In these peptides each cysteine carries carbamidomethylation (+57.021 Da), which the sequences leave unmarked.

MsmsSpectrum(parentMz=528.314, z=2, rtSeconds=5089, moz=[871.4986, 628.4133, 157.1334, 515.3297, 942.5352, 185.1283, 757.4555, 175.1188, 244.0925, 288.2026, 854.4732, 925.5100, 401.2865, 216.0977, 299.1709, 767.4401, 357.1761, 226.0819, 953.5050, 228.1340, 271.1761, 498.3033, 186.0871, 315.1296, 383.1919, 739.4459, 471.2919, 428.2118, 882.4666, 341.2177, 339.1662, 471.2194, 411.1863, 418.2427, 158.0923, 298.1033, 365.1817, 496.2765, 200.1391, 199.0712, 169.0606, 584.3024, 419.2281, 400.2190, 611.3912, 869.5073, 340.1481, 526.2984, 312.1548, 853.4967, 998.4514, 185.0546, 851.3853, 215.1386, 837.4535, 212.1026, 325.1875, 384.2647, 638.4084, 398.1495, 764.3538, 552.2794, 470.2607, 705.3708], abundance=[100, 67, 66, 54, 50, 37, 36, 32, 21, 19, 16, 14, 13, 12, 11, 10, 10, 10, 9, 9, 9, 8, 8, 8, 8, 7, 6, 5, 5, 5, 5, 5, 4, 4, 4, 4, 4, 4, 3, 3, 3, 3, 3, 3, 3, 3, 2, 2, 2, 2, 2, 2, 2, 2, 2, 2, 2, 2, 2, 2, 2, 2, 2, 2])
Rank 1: LANELNILR
Certainty: 0.99
Mods: none | Calculated mass: 1054.6135 Da | Backbone bonds with an ion: 8 of 8 | Protein's organism: Ruegeria pomeroyi | Neutral mass: 1054.613 Da | Stretches of unproven order: none
Fragment matches:
ion	m/z
a2+	157.1334
y1-NH3+	158.0923
y1+	175.1188
b2+	185.1283
internal AN	186.0871
internal LN-CO	200.1391
internal NE-CO	216.0977
internal NE-H2O	226.0819
internal LN	228.1340
internal NE	244.0925
a3+	271.1761
y2+	288.2026
b3+	299.1709
internal ANE	315.1296
internal NEL-H2O	339.1662
internal LNI	341.2177
internal NEL	357.1761
a4+	400.2190
y3+	401.2865
b4-NH3+	411.1863
b4+	428.2118
internal ELNI	470.2607
internal NELN	471.2194
y4-NH3+	498.3033
y4+	515.3297
y5-NH3+	611.3912
y5+	628.4133
y6-H2O+	739.4459
y6+	757.4555
y7-NH3+	854.4732
y7+	871.4986
y8-NH3+	925.5100
y8+	942.5352

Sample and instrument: Species in the dataset: Alteromonas macleodii and Ruegeria pomeroyi DSS-3. Conditions of this sample: strain: DSS-3; material: cells; medium: glucose + acetate. Proteolytic enzyme: trypsin. Instrument of acquisition: Orbitrap Fusion.